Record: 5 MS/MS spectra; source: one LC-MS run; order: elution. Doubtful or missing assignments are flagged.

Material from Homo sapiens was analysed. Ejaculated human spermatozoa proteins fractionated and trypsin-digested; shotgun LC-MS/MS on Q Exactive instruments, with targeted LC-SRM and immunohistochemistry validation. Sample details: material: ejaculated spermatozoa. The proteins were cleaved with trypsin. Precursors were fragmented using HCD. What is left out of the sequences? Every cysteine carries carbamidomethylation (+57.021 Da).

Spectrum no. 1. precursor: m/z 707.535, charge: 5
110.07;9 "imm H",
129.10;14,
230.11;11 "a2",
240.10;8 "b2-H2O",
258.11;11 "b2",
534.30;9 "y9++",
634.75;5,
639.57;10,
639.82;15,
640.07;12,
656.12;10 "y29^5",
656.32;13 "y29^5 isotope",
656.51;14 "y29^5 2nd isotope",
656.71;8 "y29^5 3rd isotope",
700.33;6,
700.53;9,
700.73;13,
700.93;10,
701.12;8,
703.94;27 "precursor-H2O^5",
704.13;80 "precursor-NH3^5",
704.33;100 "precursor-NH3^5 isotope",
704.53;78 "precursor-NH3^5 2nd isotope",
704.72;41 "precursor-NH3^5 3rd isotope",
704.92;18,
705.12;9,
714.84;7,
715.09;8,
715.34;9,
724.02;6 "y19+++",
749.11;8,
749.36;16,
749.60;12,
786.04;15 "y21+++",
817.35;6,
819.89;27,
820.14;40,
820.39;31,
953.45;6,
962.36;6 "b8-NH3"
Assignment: QEPWHGEN(deam)AKGESGQSTNREQDLLSHEQKGR
How sure: 0.30
Not ruled out: QEPWHGENAKGESGQSTN(deam)REQDLLSHEQKGR, 0.10; QEPWHGENAKGESGQSTNREQDLLSHEQKGR via the M+1 peak, 0.05; QEPWHGENAKGESGQSTNREQ(deam)DLLSHEQKGR, 0.05
Neutral mass: 3532.639 Da

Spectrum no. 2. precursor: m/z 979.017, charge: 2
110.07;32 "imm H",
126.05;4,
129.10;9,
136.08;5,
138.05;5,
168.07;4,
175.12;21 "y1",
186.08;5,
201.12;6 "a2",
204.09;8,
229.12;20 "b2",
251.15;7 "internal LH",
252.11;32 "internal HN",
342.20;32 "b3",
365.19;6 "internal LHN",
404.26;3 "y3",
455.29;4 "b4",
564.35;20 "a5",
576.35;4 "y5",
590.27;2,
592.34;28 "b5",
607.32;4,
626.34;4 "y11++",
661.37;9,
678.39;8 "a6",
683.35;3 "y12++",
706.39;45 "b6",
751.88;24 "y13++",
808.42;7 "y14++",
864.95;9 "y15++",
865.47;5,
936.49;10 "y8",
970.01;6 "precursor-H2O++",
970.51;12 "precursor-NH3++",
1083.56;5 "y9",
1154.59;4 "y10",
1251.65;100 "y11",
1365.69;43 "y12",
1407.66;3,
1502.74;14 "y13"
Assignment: VELLHNPAFCSLATTKR
How sure: 0.99
Intensity explained: 89% | From protein: Complement C3 (C3, P01024) | Organism: Homo sapiens | Neutral mass: 1956.019 Da | Residues the ladder does not order: V1-E2, C10-L12, A13-T14, T15-K16

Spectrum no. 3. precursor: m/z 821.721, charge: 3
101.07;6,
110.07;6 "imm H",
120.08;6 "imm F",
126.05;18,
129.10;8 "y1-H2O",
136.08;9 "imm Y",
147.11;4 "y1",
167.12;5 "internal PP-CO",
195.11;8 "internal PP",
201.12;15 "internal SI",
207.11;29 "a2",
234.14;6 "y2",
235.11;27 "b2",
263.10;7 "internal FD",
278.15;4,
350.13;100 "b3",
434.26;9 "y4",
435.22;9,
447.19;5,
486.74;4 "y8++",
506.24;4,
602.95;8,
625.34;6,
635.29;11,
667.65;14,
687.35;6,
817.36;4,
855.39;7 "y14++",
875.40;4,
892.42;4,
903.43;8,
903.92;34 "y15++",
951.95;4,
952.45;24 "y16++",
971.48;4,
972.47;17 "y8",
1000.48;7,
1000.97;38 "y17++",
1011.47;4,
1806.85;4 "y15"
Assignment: SFDIPPPPMDEKHPYYN(deam)SISK
How sure: 0.99
Intensity explained: 74% | From protein: Phosphoglycerate mutase 2 (PGAM2, P15259) | Organism: Homo sapiens | Neutral mass: 2462.141 Da | Residues the ladder does not order: S1-F2, P8-H13, P14-N17, S18-I19

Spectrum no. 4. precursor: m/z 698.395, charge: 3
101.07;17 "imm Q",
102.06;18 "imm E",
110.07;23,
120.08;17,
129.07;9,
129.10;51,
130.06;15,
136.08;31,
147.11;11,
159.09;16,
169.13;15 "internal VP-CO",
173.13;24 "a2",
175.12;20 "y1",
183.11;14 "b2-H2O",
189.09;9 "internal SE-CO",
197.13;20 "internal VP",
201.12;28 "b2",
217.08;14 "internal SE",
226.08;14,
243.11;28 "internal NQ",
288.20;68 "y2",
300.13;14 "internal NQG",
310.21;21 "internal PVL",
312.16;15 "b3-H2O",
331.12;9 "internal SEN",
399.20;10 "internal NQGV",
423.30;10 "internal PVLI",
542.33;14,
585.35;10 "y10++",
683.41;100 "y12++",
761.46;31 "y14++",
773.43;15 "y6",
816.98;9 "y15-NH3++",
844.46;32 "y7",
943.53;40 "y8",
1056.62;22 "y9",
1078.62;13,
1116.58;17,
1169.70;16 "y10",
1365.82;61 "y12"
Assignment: ISENQGVPVLIVANKQDLR
How sure: 0.99
Intensity explained: 75% | From protein: ADP-ribosylation factor-like protein 4A (ARL4A, P40617) | Organism: Homo sapiens | Neutral mass: 2092.163 Da | Residues the ladder does not order: I1-S2, E3-Q5, G6-V7, P8-V9, N14-D17

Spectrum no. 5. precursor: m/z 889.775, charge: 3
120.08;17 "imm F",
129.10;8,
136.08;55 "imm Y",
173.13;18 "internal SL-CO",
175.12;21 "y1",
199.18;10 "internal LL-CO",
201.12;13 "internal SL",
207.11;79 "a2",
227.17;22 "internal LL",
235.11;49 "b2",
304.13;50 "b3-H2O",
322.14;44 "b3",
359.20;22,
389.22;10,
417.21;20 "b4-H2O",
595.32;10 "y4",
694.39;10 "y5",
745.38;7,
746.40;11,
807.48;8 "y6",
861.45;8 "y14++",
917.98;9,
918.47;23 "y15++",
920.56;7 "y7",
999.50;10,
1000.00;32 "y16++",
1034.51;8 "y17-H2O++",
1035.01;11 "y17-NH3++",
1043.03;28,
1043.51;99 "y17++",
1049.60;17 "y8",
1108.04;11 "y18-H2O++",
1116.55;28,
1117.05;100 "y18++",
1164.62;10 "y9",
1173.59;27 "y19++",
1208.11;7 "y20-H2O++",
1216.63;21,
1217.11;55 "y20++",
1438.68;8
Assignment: AYSLFSYNTQGRDN(deam)ELLVYKER
How sure: 0.65
Not ruled out: AYSLFSYNTQ(deam)GRDNELLVYKER, 0.35
The doubt is over which residue is modified.
From protein: Serum amyloid P-component (APCS, P02743) | Organism: Homo sapiens | Neutral mass: 2666.303 Da